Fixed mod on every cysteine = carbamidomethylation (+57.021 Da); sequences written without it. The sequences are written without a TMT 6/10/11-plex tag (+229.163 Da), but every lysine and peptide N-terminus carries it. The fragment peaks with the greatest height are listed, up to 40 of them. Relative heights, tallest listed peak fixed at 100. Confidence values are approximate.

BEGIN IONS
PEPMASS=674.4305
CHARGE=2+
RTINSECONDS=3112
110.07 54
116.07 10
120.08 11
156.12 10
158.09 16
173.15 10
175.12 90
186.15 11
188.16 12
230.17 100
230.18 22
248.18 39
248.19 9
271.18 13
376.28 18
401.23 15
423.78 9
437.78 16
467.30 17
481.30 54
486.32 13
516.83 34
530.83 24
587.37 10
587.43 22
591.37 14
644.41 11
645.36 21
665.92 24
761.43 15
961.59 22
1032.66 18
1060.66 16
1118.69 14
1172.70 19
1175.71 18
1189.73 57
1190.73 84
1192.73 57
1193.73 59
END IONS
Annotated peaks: y1 +R = 175.12, y6 = 761.43, b1 +K = 587.43, b4 +WTS = 961.59, b4++ = 481.30, b5 +V = 1060.66, b5++ = 530.83, b6++ +I = 587.37, y1-NH3 = 158.09, y2-NH3 = 271.18, a5 = 1032.66, precursor-NH3++ = 665.92, intact tag = 230.17
Putative IDs:
- KWTSVIR: strong
Formula: C57[13C]8H108N14[15N]2O14 | Taxon: Homo sapiens | Residues whose order the peaks leave open: W2-S4

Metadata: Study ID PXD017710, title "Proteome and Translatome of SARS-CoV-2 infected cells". Sample source (organism): Homo sapiens. The sample: run type: fraction series; material: cells; fraction: 8. Peptides were produced with trypsin as the protease. Fragmentation was carried out by HCD, with Q Exactive HF as the instrument.